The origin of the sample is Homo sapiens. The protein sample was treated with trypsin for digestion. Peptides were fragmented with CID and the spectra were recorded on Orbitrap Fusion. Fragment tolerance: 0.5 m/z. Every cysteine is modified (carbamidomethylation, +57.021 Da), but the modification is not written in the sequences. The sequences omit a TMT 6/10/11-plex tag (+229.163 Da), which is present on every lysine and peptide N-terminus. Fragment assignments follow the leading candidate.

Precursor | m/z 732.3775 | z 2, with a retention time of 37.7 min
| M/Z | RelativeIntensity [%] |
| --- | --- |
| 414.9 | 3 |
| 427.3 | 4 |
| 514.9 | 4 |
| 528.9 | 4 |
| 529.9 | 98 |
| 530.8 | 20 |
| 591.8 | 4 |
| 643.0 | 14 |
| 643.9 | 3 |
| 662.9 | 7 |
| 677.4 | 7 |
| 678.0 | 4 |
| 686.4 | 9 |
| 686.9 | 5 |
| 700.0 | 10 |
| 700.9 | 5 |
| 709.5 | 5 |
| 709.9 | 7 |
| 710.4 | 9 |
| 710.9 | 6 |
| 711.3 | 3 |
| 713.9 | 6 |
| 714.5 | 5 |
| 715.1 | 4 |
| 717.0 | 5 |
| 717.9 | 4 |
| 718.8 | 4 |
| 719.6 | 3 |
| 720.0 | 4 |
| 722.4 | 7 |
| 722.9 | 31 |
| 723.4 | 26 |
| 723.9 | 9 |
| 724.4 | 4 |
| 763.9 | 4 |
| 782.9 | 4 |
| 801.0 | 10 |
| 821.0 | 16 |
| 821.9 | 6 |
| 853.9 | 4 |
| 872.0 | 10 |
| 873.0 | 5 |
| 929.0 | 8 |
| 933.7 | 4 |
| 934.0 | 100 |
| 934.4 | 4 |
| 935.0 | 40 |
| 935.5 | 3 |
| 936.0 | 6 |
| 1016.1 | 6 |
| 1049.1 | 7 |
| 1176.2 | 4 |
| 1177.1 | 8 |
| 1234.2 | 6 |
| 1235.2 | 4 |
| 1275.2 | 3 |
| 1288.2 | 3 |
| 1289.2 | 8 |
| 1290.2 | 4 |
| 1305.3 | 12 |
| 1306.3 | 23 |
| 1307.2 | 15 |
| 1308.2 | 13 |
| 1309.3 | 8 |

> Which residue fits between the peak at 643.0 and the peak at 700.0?
The difference is 57.0, which corresponds to glycine (G), residue mass 57.0.

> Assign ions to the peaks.
- 414.9: b2
- 529.9: b3
- 530.8: b3 isotope
- 643.0: b4
- 643.9: b4 isotope
- 662.9: y6
- 700.0: b5
- 700.9: b5 isotope
- 722.9: precursor-H2O^2+
- 763.9: y7
- 801.0: b6
- 821.0: y8
- 821.9: y8 isotope
- 872.0: b7
- 873.0: b7 isotope
- 929.0: b8
- 934.0: y9
- 1016.1: b9
- 1049.1: y10
- 1176.2: b10
- 1177.1: y11
- 1289.2: b11
- 1290.2: b11 isotope

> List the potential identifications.
  GQDLGTAGSCLR [99%]